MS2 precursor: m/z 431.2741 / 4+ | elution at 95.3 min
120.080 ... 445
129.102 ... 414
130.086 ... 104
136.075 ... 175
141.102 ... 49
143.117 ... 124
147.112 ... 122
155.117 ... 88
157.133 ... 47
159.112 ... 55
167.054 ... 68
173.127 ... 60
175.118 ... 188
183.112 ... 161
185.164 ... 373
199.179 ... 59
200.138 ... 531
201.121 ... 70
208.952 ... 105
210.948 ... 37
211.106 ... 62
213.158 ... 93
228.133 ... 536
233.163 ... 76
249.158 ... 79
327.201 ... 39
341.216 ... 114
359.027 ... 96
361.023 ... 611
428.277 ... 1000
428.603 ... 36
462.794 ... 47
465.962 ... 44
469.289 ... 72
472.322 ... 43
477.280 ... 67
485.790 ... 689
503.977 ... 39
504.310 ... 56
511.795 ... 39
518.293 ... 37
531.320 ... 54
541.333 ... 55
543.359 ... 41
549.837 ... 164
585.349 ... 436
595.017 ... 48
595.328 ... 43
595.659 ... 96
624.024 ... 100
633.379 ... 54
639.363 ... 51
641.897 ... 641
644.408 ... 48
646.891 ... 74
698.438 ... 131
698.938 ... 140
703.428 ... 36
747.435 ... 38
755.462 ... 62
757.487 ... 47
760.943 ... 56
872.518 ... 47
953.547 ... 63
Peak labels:
175.118 → y1
543.359 → y5
428.277 → y8²⁺
485.790 → y9²⁺
549.837 → y10²⁺
585.349 → y11²⁺
641.897 → y12²⁺
698.438 → y13²⁺
465.962 → y13³⁺
755.462 → y14²⁺
503.977 → y14³⁺
213.158 → b2
327.201 → b3
953.547 → y9-NH3
477.280 → y9-NH3²⁺
633.379 → y12-NH3²⁺
185.164 → a2
200.138 → AK internal
228.133 → LN internal
341.216 → LNI internal
504.310 → y14³⁺ iso1
698.938 → y13²⁺ iso1
Top hit: VLNILAKN[Deamidated]GVRLIAAR, 99%
PTMs: deamidation on N8
Chemical formula: C77H140N24O20
Theoretical neutral mass: 1721.0676 Da
Explained intensity: 57%
Residues whose order the peaks leave open: V1-L2, G9-R11, L12-A15

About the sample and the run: Protease used: trypsin. Fragmentation: HCD; instrument: Q Exactive Plus.